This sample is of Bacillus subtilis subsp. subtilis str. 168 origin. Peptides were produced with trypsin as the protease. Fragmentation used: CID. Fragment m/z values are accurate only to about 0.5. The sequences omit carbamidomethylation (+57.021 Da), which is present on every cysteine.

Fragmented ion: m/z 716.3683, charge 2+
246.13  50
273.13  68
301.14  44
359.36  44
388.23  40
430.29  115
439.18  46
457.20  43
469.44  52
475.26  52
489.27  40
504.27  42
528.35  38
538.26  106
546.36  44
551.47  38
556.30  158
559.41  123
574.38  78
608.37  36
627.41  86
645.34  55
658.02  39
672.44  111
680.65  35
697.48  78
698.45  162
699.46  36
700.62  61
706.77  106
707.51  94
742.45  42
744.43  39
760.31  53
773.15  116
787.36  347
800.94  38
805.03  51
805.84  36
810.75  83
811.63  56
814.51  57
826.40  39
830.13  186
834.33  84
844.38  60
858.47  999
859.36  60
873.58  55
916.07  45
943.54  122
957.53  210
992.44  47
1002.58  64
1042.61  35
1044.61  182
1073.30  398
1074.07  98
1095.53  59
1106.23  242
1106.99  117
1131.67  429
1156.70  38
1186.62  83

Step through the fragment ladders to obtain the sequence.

The precursor has m/z 716.3683 and charge 2+, which gives a neutral mass of 1430.722 Da.

y ladder from the C-terminus, baseline water + proton = 19.018:
y2 246.13: +227.11 = perhaps A + R, or K/Q + V, or L/I + N (order unknown)
y3 359.36: +113.23 = L/I
y4 430.29: +70.93 = A
y5 559.41: +129.12 = E
y6 672.44: +113.03 = L/I
y7 787.36: +114.92 = D
y8 858.47: +71.11 = A
y9 957.53: +99.06 = V
y10 1044.61: +87.08 = S
y11 1131.67: +87.06 = S
Gap between the last y ion and the whole peptide (MH+): 300.06 = perhaps H + Y, or N + W (order unknown)

b series read N-terminus first; origin at a proton (1.007):
b? 301.14: +300.13 = perhaps H + Y, or N + W (order unknown)
b? 388.23: +87.09 = S
b? 475.26: +87.03 = S
b? 574.38: +99.12 = V
b? 645.34: +70.96 = A
b? 760.31: +114.97 = D
b? 873.58: +113.27 = L/I
b? 1002.58: +129.00 = E
b? 1186.62: +184.04 = perhaps A + L/I, or P + S (order unknown)
The whole peptide (MH+ - H2O) lies 227.10 above the last b ion, matching perhaps A + R, or K/Q + V, or L/I + N (order unknown)

Sequence with mass gaps: [300.13]SSVADLEAL[227.11]. L stands for leucine or isoleucine, which have the same mass.

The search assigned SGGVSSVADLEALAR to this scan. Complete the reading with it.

- SGGV: calculated 300.143, observed 300.13
- AR: calculated 227.138, observed 227.11
Whole peptide: calculated 1430.737 Da, measured 1430.722.

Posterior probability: 99%
Fragment assignments: y2 = 246.13 | a4 = 273.13 | b4 = 301.14 | y3 = 359.36 | b5 = 388.23 | y4 = 430.29 | b6-H2O = 457.20 | b6 = 475.26 | b7-H2O = 556.30 | y5 = 559.41 | b7 = 574.38 | b8-H2O = 627.41 | b8 = 645.34 | y6 = 672.44 | p-H2O++ = 707.51 | b9-H2O = 742.45 | b9 = 760.31 | y7 = 787.36 | y8 = 858.47 | y8 iso1 = 859.36 | b10 = 873.58 | y9 = 957.53 | b11 = 1002.58 | y10 = 1044.61 | y11 = 1131.67 | b13 = 1186.62